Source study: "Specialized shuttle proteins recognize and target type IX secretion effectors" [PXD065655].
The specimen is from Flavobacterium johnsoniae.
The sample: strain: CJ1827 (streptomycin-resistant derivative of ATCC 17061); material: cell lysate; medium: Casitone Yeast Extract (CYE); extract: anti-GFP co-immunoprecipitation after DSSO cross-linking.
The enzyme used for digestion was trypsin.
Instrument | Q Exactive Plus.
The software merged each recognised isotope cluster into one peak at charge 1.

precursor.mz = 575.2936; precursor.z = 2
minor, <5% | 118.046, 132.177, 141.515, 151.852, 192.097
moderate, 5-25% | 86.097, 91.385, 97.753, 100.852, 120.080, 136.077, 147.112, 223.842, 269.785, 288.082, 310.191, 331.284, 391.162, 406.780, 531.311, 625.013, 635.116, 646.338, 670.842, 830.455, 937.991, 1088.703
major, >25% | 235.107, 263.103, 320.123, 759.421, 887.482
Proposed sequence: DFGAIDGDLVK
Chance of being right: 99%
Monoisotopic mass: 1148.5714 Da
Mass error: +1.1 ppm
Share of listed intensity explained: 76%
Neutral mass: 1148.573 Da
Order not shown by the fragments: D1-F2, G7-V10
Identified fragments: 235.107 a2; 887.482 y9; 320.123 b3; 263.103 b2; 759.421 y7; 86.097 immonium L/I; 646.338 y6; 531.311 y5; 120.080 immonium F; 288.082 internal DGD; 391.162 b4; 830.455 y8; 147.112 y1